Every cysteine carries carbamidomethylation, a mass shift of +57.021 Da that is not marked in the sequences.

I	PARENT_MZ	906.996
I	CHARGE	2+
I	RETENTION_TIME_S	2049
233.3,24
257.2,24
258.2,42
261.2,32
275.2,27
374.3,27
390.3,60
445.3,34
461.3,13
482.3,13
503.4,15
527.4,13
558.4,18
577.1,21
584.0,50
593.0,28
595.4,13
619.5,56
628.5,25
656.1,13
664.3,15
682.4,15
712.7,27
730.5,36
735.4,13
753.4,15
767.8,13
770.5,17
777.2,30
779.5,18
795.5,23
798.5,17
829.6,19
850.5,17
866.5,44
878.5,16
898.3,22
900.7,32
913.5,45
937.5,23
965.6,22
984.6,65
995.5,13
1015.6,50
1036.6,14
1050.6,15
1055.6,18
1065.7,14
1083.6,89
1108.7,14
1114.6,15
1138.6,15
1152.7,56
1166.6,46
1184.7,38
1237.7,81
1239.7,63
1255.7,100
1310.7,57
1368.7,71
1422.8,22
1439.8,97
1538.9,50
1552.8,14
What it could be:
#1 LFELASHDAVTALAVQK 99%
Formula: C82H133N21O25
Calculated monoisotopic mass: 1811.9781 Da
Bond coverage: 15 of 16
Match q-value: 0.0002
Fragment matches: 233.3 (a2), 257.2 (y2-H2O), 258.2 (y2-NH3), 261.2 (b2), 275.2 (y2), 374.3 (y3), 390.3 (b3), 445.3 (y4), 503.4 (b4), 558.4 (y5), 577.1 (y11²⁺), 593.0 (b11²⁺), 628.5 (b12²⁺), 656.1 (y13²⁺), 712.7 (y14²⁺), 730.5 (y7), 770.5 (a7), 777.2 (y15²⁺), 798.5 (b7), 829.6 (y8), 850.5 (y16²⁺), 898.3 (precursor-H2O²⁺), 900.7 (y9), 913.5 (b8), 984.6 (b9), 1015.6 (y10), 1055.6 (a10), 1065.7 (b10-H2O), 1083.6 (b10), 1152.7 (y11), 1166.6 (b11-H2O), 1184.7 (b11), 1237.7 (b12-H2O), 1239.7 (y12), 1255.7 (b12), 1310.7 (y13), 1368.7 (b13), 1439.8 (b14), 1538.9 (b15), 1552.8 (y15)

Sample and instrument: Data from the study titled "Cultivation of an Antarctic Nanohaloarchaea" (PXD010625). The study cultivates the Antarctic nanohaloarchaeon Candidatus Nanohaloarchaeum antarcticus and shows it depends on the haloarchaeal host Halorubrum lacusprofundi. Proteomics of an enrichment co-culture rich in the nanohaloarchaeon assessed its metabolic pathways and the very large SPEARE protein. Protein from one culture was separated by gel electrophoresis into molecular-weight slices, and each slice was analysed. Recorded for this sample: run type: fraction series; organism: Candidatus Nanohaloarchaeum antarcticus with Halorubrum lacusprofundi (enrichment co-culture); material: cells (whole cell protein extract); extract: SDS-PAGE gel slice, in-gel trypsin digest; fraction: gel slice below 52 kDa. The digesting enzyme was trypsin. The instrument used was Orbitrap Fusion Lumos. Fragments were measured at unit resolution, so match them within 0.5 m/z.